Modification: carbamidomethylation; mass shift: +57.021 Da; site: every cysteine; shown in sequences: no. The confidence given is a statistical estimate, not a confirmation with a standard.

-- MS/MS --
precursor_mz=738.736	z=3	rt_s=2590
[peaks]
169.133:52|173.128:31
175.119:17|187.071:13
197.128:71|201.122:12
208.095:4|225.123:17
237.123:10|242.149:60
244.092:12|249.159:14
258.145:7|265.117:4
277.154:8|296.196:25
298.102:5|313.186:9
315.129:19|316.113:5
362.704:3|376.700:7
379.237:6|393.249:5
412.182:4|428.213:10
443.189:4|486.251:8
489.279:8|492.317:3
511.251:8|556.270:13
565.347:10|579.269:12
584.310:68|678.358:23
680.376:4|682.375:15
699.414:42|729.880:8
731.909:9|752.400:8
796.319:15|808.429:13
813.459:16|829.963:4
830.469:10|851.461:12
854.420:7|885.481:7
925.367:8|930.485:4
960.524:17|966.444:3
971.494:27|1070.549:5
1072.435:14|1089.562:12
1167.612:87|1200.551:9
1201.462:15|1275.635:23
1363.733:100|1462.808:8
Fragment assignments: 175.12 is y1; 565.35 is y4; 680.38 is y5; 808.43 is y6; 971.49 is y7; 486.25 is y7²⁺; 1070.55 is y8; 1167.61 is y9; 584.31 is y9²⁺; 1363.73 is y11; 682.38 is y11²⁺; 1462.81 is y12; 731.91 is y12²⁺; 829.96 is y14²⁺; 242.15 is b2; 313.19 is b3; 428.21 is b4; 556.27 is b5; 752.40 is b7; 851.46 is b8; 885.48 is y15-NH3²⁺; 225.12 is b2-NH3; 169.13 is int(PV-CO); 187.07 is int(AD); 197.13 is int(PV); 244.09 is int(DQ); 296.20 is int(PVV); 315.13 is int(QAD); 393.25 is int(PVVP); 412.18 is int(ADQP); 443.19 is int(QADQ); 492.32 is int(PVVPV)
Peptide: LQADQPVVPVPVYQDVYKR
Chance of being right: 0.99
Mods: none
Theoretical neutral mass: 2213.1845 Da
Explained intensity: 66%
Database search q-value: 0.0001
From protein: Alveolin domain containing intermediate filament IMC10 (TGGT1_230210, S7WBA5)
Position in protein: 33-51
Taxon: Toxoplasma gondii
Precursor neutral mass: 2213.186 Da
Likely interfering peptide: LYEFEGCPFCR, 2+, precursor 739.32. Ions: 277.15 is b2; 579.27 is y4; 796.32 is y6; 925.37 is y7; 1072.44 is y8

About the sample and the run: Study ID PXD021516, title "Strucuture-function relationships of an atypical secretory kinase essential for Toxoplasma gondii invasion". The biological source of the sample is Toxoplasma gondii GT1. Toxoplasma gondii tachyzoites with the rhoptry kinase RON13 knocked down were compared with parental parasites. RON4 was immunoprecipitated and analysed by mass spectrometry to study the RON complex. The study aims to show how RON13 affects phosphorylation and invasion. Protein digestion was performed with trypsin. These spectra were measured on Q Exactive Plus.